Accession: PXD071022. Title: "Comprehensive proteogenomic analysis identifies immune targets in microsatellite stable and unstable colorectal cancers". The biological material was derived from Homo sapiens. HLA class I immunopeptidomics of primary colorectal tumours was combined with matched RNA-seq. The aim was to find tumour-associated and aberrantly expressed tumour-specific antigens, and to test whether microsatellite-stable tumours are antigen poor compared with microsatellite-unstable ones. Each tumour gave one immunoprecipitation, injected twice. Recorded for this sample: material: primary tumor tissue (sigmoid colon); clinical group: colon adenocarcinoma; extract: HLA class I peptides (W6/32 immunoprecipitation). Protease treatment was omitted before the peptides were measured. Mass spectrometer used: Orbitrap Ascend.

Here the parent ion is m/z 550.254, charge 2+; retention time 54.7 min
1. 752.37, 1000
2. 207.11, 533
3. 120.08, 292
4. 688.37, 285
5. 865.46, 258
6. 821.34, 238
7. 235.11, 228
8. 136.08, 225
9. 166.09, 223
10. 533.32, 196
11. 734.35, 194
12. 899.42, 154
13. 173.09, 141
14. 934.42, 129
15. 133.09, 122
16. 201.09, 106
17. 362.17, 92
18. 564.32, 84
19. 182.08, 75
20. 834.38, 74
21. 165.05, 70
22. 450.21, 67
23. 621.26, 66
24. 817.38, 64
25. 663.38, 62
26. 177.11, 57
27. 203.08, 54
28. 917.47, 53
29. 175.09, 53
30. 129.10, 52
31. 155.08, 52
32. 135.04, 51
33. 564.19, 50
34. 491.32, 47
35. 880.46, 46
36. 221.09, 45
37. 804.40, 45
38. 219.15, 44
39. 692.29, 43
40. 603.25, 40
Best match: AEM[Oxidation]SEKELF
P(correct): 99%
Modifications: oxidation on M3; Formula: C47H74N10O18S; Backbone bonds with an ion: 6 of 8; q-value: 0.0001; Species: Homo sapiens; Measured neutral mass: 1098.493 Da; Order not shown by the fragments: A1-E2, S4-E5
Ion assignments:
120.08	immonium F
166.09	y1
173.09	a2
201.09	b2
450.21	y7(2+)
564.19	b5
692.29	b6
752.37	y6
821.34	b7
899.42	y7
934.42	b8